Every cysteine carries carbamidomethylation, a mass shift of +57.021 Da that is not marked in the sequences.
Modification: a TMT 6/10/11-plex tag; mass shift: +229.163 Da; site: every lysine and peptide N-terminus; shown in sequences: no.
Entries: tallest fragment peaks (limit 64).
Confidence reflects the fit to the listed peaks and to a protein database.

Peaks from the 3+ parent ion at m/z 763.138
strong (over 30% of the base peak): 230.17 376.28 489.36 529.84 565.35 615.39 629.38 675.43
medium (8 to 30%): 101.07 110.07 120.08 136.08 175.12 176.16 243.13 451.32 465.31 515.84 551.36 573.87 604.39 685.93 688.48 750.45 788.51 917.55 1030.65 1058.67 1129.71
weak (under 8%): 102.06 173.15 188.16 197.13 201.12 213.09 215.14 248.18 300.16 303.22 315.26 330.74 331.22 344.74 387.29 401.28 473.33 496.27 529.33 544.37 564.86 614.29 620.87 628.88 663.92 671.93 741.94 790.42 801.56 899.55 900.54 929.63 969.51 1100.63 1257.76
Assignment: TKLQEAQLELADIK
Conf.: confident, 99%
Formula: C94[13C]12H182N21[15N]3O30
Intensity explained: 72%
Bonds covered: 13 of 13
Protein match: Protein phosphatase 1 regulatory subunit 12B (Ppp1r12b, Q8BG95)
Organism: Mus musculus
Peak annotations: 230.17: intact tag, 489.36: y2, 629.38: b7 2+, 376.28: y1, 529.84: b5 2+, 565.35: b6 2+, 675.43: y4, 604.39: y3, 750.45: b9 2+, 465.31: b4 2+, 788.51: y5, 685.93: b8 2+, 917.55: y6, 1058.67: b5, 101.07: imm Q, 1129.71: b6, 688.48: b2, 243.13: internal LE, 102.06: imm E, 401.28: b3 2+, 929.63: b4, 331.22: b1, 215.14: internal LE-CO, 1257.76: b7, 741.94: b9-NH3 2+, 344.74: b2 2+, 801.56: b3, 300.16: internal LAD, 899.55: y6-H2O, 620.87: b7-NH3 2+, 303.22: a1

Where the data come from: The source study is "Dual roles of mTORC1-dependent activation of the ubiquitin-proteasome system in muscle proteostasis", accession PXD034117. The sample is from Mus musculus. Conditions of this sample: material: skeletal muscle. Proteolysis was carried out with trypsin. Acquired on Q Exactive HF.